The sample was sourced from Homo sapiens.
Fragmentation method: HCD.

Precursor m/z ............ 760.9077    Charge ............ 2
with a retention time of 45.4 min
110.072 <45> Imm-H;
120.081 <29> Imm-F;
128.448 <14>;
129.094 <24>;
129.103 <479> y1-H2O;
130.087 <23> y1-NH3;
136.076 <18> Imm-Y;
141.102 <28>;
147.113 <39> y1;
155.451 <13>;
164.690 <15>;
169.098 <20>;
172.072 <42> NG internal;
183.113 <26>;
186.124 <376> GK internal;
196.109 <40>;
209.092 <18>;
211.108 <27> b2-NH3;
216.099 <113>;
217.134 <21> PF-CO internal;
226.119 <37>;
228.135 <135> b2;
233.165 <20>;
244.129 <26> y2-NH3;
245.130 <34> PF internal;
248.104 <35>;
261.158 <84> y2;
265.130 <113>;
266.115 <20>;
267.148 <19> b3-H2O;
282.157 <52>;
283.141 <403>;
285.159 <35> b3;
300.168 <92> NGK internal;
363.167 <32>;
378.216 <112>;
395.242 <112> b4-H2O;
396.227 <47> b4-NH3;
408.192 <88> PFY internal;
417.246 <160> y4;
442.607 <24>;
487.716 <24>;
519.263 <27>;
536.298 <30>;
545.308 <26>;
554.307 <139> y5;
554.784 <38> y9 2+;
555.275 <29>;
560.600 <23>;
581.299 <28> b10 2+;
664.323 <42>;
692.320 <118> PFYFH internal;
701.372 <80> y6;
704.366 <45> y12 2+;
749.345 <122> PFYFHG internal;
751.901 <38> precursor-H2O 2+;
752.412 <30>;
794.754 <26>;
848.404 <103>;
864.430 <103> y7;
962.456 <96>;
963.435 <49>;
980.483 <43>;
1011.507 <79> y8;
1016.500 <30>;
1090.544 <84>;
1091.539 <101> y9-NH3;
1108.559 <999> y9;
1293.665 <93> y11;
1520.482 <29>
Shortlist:
1. INGKPFYFHGVNK: secure
Molecular formula: C73H105N19O17 | Calculated mass: 1519.7936 Da | Explained intensity: 68% | Bond coverage: 12 of 12 | Taxon: Homo sapiens | Neutral mass: 1519.801 Da | Residues whose order the peaks leave open: none